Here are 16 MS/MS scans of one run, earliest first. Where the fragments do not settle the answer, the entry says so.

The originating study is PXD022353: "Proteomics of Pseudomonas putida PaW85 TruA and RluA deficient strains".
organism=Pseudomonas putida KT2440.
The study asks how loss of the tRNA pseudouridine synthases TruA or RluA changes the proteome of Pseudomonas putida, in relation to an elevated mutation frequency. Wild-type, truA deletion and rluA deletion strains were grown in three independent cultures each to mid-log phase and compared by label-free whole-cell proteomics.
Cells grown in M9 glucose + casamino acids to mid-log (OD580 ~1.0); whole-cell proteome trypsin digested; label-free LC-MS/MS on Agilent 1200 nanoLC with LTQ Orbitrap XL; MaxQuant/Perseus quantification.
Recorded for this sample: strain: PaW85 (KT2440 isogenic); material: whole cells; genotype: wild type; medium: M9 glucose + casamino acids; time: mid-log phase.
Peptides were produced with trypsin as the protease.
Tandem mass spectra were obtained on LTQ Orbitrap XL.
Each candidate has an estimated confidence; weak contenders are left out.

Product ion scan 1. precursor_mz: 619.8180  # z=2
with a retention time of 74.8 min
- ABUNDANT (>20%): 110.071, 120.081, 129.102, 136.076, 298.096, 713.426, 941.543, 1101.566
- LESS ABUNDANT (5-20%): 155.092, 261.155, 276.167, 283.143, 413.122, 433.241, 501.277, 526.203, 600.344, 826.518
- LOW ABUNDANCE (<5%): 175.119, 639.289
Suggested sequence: HC[Carbamidomethyl]DILVATPGR
Confidence in the match: 99%
Close rivals: none
Elemental formula: C52H87N17O16S | Taxon: Pseudomonas putida
Fragment ions:
| m/z | ion |
|---|---|
| 110.071 | immonium H |
| 1101.566 | y10 |
| 941.543 | y9 |
| 298.096 | b2 |
| 713.426 | y7 |
| 501.277 | y5 |
| 600.344 | y6 |
| 413.122 | b3 |
| 826.518 | y8 |
| 526.203 | b4 |
| 639.289 | b5 |
| 175.119 | y1 |

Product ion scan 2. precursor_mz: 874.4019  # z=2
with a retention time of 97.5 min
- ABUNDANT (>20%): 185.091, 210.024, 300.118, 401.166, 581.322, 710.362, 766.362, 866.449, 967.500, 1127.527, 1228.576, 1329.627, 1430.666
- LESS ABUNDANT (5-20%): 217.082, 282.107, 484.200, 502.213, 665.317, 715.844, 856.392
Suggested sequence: DTTTTTC[Carbamidomethyl]TGVEMFRK
Confidence in the match: 99%
Close rivals: none
Elemental formula: C71H118N20O27S2
Fragment ions:
| m/z | ion |
|---|---|
| 1228.576 | y10 |
| 1127.527 | y9 |
| 1329.627 | y11 |
| 300.118 | b3-H2O |
| 401.166 | b4-H2O |
| 866.449 | y7 |
| 967.500 | y8 |
| 710.362 | y5 |
| 1430.666 | y12 |
| 766.362 | y13^2 |
| 581.322 | y4 |
| 502.213 | b5-H2O |
| 217.082 | b2 |
| 715.844 | y12^2 |
| 665.317 | y11^2 |

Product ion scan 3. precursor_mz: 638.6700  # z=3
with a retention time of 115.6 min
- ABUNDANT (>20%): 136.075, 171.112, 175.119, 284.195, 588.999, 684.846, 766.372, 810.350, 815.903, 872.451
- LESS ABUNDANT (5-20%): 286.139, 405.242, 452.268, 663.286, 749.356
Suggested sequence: VALVYGQMNEPPGNRLR
Confidence in the match: 90%
Close rivals: none
Elemental formula: C83H136N26O24S | Taxon: Pseudomonas putida
Fragment ions:
| m/z | ion |
|---|---|
| 766.372 | y13^2 |
| 175.119 | y1 |
| 684.846 | y12^2 |
| 171.112 | b2 |
| 284.195 | b3 |
| 815.903 | y14^2 |
| 136.075 | immonium Y |
| 872.451 | y15^2 |
| 405.242 | y7^2 |

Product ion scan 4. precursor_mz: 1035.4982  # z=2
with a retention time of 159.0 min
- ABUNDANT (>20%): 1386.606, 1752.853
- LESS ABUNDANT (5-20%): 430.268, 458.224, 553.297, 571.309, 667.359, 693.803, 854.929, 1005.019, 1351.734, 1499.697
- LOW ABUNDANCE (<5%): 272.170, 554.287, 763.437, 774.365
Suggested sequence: LNTELLPQAMC[Carbamidomethyl]TMASHPR
Confidence in the match: 60%
Close rivals: none
Fragment ions:
| m/z | ion |
|---|---|
| 1386.606 | y12 |
| 667.359 | b6-NH3 |
| 458.224 | b4 |
| 1499.697 | y13 |
| 571.309 | b5 |
| 693.803 | y12^2 |
| 553.297 | b5-H2O |
| 272.170 | y2 |
| 763.437 | b7-H2O |
| 554.287 | b5-NH3 |

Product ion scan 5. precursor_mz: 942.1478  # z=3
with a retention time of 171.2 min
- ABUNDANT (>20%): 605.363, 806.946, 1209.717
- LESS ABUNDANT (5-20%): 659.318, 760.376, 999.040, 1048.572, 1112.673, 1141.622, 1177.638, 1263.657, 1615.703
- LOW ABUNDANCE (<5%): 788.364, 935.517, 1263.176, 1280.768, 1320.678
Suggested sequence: ANNGDAWVEAAGKEMAPPQISAEVLKK
Confidence in the match: 90%
Close rivals: none
Elemental formula: C123H198N34O40S | Taxon: Pseudomonas putida
Fragment ions:
| m/z | ion |
|---|---|
| 605.363 | y11^2 |
| 1209.717 | y11 |
| 1112.673 | y10 |
| 1048.572 | y20^2 |
| 1141.622 | y21^2 |
| 999.040 | y19^2 |
| 1615.703 | b16 |
| 1280.768 | y12 |
| 1263.176 | y24^2 |

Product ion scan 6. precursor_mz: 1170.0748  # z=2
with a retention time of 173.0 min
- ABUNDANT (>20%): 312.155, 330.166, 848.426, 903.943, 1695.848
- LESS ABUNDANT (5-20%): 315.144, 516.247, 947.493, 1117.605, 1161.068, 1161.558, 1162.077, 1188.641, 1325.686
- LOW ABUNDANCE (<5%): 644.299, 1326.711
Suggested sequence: DTLWQPGTDHAGIATQMLVER
Confidence in the match: 90%
Close rivals: none
Elemental formula: C101H159N29O33S | Taxon: Pseudomonas putida
Fragment ions:
| m/z | ion |
|---|---|
| 1695.848 | y16 |
| 848.426 | y16^2 |
| 312.155 | b3-H2O |
| 903.943 | y17-NH3^2 |
| 330.166 | b3 |
| 516.247 | b4 |
| 1325.686 | y12 |
| 1161.558 | precursor-NH3^2 |
| 1117.605 | y10 |
| 947.493 | y8 |
| 315.144 | internal WQ |
| 1188.641 | y11 |
| 1161.068 | precursor-H2O^2 |
| 644.299 | b5 |

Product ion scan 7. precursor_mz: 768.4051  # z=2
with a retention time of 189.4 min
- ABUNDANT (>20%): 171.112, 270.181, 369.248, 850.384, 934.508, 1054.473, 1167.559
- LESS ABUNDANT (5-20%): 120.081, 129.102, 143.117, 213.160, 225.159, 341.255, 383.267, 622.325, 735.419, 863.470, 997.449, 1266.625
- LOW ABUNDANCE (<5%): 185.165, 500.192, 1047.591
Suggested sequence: GLVVLGFPC[Carbamidomethyl]NQFGK
Confidence in the match: 90%
Close rivals: none
Elemental formula: C71H110N18O18S | Taxon: Pseudomonas putida
Fragment ions:
| m/z | ion |
|---|---|
| 270.181 | b3 |
| 850.384 | y7 |
| 1054.473 | y9 |
| 369.248 | b4 |
| 1167.559 | y10 |
| 171.112 | b2 |
| 997.449 | y8 |
| 129.102 | y1-H2O |
| 120.081 | immonium F |
| 341.255 | a4 |
| 1266.625 | y11 |
| 143.117 | a2 |
| 213.160 | internal LV |
| 500.192 | internal PC[Carbamidomethyl]NQ |
| 185.165 | internal LV-CO |
Another precursor seems to contribute: LSDSSIAQIFNVSR, 2+, precursor 768.90. Ions: y5 622.325, y7 863.470, y8 934.508, y9 1047.591

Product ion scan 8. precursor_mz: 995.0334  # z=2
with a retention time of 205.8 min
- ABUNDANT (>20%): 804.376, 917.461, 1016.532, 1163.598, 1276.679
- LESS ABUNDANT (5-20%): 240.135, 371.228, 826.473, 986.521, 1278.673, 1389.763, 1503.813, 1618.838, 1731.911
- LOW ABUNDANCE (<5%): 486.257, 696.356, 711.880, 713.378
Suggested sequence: EKLDNLIFVINC[Carbamidomethyl]NLQR
Confidence in the match: 99%
Close rivals: none
Elemental formula: C87H145N25O26S | Taxon: Pseudomonas putida
Fragment ions:
| m/z | ion |
|---|---|
| 1163.598 | y9 |
| 1276.679 | y10 |
| 917.461 | y7 |
| 1016.532 | y8 |
| 804.376 | y6 |
| 240.135 | b2-H2O |
| 986.521 | precursor-NH3^2 |
| 1503.813 | y12 |
| 1618.838 | y13 |
| 371.228 | b3 |
| 1389.763 | y11 |
| 1731.911 | y14 |
| 826.473 | b7 |
| 713.378 | b6 |
| 486.257 | b4 |
| 696.356 | b6-NH3 |

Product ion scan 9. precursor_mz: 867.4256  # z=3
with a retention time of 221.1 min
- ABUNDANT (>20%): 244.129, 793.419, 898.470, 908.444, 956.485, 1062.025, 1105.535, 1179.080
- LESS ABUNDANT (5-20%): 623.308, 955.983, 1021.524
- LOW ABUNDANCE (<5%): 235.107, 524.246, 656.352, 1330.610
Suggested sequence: SGVFSPDDPSRYTGLIDGLVAYDR
Confidence in the match: 90%
Close rivals: none
Elemental formula: C115H174N30O39 | Taxon: Pseudomonas putida
Fragment ions:
| m/z | ion |
|---|---|
| 1062.025 | y19^2 |
| 898.470 | y16^2 |
| 1105.535 | y20^2 |
| 1179.080 | y21^2 |
| 244.129 | b3 |
| 908.444 | y8 |
| 793.419 | y7 |
| 956.485 | y17^2+i |
| 623.308 | y5 |
| 955.983 | y17^2 |
| 1021.524 | y9 |
| 235.107 | internal FS |
| 524.246 | y4 |

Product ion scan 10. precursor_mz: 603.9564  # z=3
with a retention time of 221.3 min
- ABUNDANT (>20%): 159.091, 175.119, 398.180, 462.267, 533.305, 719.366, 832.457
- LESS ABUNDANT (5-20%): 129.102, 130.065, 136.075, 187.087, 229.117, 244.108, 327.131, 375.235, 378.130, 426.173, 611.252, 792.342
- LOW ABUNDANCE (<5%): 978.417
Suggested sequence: EAGWQGYWIDAASSLR
Confidence in the match: 90%
Close rivals: none
Elemental formula: C82H116N22O25 | Taxon: Pseudomonas putida
Fragment ions:
| m/z | ion |
|---|---|
| 719.366 | y7 |
| 159.091 | immonium W |
| 533.305 | y5 |
| 462.267 | y4 |
| 175.119 | y1 |
| 832.457 | y8 |
| 136.075 | immonium Y |
| 426.173 | b4-H2O |
| 229.117 | internal ID |
| 611.252 | b6-H2O |
| 792.342 | b7 |
| 244.108 | internal GW |
| 375.235 | y3 |
| 978.417 | b8 |

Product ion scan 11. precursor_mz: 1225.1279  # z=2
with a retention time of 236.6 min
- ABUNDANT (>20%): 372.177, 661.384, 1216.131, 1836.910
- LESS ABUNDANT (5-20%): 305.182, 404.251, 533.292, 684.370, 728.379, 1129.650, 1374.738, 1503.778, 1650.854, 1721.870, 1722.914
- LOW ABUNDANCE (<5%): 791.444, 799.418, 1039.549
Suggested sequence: EIELKDAFENMGAQLVKEVASK
Confidence in the match: 90%
Close rivals: none
Elemental formula: C107H177N27O36S | Taxon: Pseudomonas putida
Fragment ions:
| m/z | ion |
|---|---|
| 1216.131 | precursor-H2O^2 |
| 1836.910 | y17 |
| 372.177 | b3 |
| 661.384 | y6 |
| 728.379 | b6 |
| 1650.854 | y15 |
| 1129.650 | y11 |
| 1721.870 | y16 |
| 1374.738 | y13 |
| 1503.778 | y14 |
| 533.292 | y5 |
| 404.251 | y4 |
| 305.182 | y3 |
| 1039.549 | y19^2 |
| 799.418 | b7 |

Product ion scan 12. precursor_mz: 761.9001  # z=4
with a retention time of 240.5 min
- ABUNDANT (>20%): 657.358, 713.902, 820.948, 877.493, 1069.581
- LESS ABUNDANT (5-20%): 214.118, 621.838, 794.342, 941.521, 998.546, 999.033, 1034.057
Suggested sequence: AAAFDGNFIAANQIDVLATLPTRDEAIAR
Confidence in the match: 90%
Close rivals: none
Elemental formula: C134H214N38O43 | Taxon: Pseudomonas putida
Fragment ions:
| m/z | ion |
|---|---|
| 820.948 | y15^2 |
| 877.493 | y16^2 |
| 713.902 | y13^2 |
| 657.358 | y12^2 |
| 1069.581 | y20^2 |
| 998.546 | y18^2 |
| 621.838 | y11^2 |
| 794.342 | b8 |
| 214.118 | b3 |
| 941.521 | y17^2 |
| 1034.057 | y19^2 |

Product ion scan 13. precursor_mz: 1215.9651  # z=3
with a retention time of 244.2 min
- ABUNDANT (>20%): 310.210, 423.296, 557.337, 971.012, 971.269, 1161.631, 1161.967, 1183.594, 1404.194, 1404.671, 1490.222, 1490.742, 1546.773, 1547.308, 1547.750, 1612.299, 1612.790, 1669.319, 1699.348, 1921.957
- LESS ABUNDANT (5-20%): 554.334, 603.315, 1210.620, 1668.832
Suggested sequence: VPIIMLTASSDEADRVIGLELGADDYLGKPFSPR
Confidence in the match: 60%
Close rivals: none
Fragment ions:
| m/z | ion |
|---|---|
| 1612.790 | y30^2+i |
| 1490.222 | y28^2 |
| 1546.773 | y29^2 |
| 1612.299 | y30^2 |
| 1404.671 | y13-H2O |
| 310.210 | b3 |
| 1404.194 | y26^2 |
| 423.296 | b4 |
| 554.334 | b5 |
| 1668.832 | y31^2 |
| 603.315 | y5 |

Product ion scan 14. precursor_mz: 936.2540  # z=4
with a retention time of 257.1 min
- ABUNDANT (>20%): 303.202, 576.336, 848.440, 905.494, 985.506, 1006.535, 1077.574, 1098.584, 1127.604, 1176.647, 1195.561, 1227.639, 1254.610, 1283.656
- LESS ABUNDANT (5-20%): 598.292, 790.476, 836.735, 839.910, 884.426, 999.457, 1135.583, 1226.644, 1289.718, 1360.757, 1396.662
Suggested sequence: TGTANLRDGVLGAGGAGNLTLGSTNIALVATDTLSSVVGK
Confidence in the match: 90%
Close rivals: none
Elemental formula: C158H273N47O57 | Taxon: Pseudomonas putida
Fragment ions:
| m/z | ion |
|---|---|
| 1077.574 | y11 |
| 1006.535 | y10 |
| 1176.647 | y12 |
| 905.494 | y9 |
| 576.336 | y6 |
| 1098.584 | b11 |
| 848.440 | b19^2 |
| 985.506 | b10 |
| 1283.656 | b14 |
| 303.202 | y3 |
| 1360.757 | y14 |
| 1289.718 | y13 |
| 1226.644 | b13 |
| 790.476 | y8 |

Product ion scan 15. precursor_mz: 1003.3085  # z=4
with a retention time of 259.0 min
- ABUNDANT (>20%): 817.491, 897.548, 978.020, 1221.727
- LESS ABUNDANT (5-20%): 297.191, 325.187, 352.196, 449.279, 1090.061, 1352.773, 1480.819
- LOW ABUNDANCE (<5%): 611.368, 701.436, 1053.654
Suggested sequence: THLPVLGVPVQSSMLSGVDSLLSIVQMPAGVPVATLAIGR
Confidence in the match: 60%
Close rivals: none
Fragment ions:
| m/z | ion |
|---|---|
| 1221.727 | y13 |
| 897.548 | y9 |
| 817.491 | b8 |
| 325.187 | internal PVQ |
| 1352.773 | y14 |
| 352.196 | b3 |
| 449.279 | y9^2 |
| 1480.819 | y15 |
| 701.436 | y7 |
| 1053.654 | y11 |
| 611.368 | y13^2 |

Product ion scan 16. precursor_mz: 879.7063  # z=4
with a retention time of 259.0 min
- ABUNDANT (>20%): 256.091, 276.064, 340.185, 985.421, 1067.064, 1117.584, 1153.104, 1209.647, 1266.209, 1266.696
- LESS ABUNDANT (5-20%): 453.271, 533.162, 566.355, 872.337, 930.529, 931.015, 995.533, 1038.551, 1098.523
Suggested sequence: DC[Carbamidomethyl]AGEPELILIATGSEVGLAVQAFDKLTEQGRK
Confidence in the match: 90%
Close rivals: none
Elemental formula: C152H251N41O52S | Taxon: Pseudomonas putida
Fragment ions:
| m/z | ion |
|---|---|
| 1153.104 | y22^2 |
| 1117.584 | y21^2 |
| 1067.064 | y20^2 |
| 1209.647 | y23^2 |
| 276.064 | b2 |
| 1266.209 | y24^2 |
| 985.421 | b9 |
| 340.185 | internal PEL |
| 533.162 | b5 |
| 930.529 | y17^2 |
| 1098.523 | b10 |
| 872.337 | b8 |
| 1038.551 | y19^2 |
| 566.355 | internal PELIL |
| 453.271 | internal PELI |